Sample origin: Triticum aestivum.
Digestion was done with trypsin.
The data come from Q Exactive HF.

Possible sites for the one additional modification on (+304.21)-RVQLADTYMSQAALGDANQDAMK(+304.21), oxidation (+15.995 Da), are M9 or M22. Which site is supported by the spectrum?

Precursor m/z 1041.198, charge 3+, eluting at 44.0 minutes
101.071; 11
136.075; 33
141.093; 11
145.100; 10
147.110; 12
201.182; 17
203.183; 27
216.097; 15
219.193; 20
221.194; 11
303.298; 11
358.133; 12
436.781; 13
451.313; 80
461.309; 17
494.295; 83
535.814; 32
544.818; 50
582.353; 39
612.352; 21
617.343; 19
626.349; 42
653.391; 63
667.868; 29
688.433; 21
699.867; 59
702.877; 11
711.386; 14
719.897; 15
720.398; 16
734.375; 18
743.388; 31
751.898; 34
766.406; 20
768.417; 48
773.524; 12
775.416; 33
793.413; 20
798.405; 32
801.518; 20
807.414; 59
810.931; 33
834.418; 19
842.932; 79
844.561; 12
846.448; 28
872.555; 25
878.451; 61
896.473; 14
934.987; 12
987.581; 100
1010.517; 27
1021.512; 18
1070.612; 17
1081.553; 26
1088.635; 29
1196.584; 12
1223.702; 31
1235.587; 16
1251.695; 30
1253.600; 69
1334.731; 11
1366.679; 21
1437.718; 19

Looking at y3 at 653.391, b12^2 at 842.932 and b13^2 at 878.451, the match is with M9, not with M22. The location is M9: (+304.21)-RVQLADTYM(+15.99)SQAALGDANQDAMK(+304.21).

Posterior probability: 0.99
Fragment assignments: {"imm(Q)": 101.071, "imm(Y)": 136.075, "int. SQ": 216.097, "int. NQD": 358.133, "b5^2": 436.781, "y1": 451.313, "b1": 461.309, "b6^2": 494.295, "b7-H2O^2": 535.814, "b7^2": 544.818, "y2": 582.353, "b8-H2O^2": 617.343, "b8^2": 626.349, "y3": 653.391, "b3": 688.433, "b9^2": 699.867, "b10-H2O^2": 734.375, "b10^2": 743.388, "y4": 768.417, "a4": 773.524, "b11-H2O^2": 798.405, "b4": 801.518, "b11^2": 807.414, "b12-NH3^2": 834.418, "b12^2": 842.932, "a5": 844.561, "b5": 872.555, "b13^2": 878.451, "y5": 896.473, "b14^2": 934.987, "b6": 987.581, "y6": 1010.517, "b7-H2O": 1070.612, "y7": 1081.553, "b7": 1088.635, "y8": 1196.584, "a8": 1223.702, "y9-H2O": 1235.587, "b8": 1251.695, "y9": 1253.600, "b9-CH4SO": 1334.731, "y10": 1366.679, "y11": 1437.718}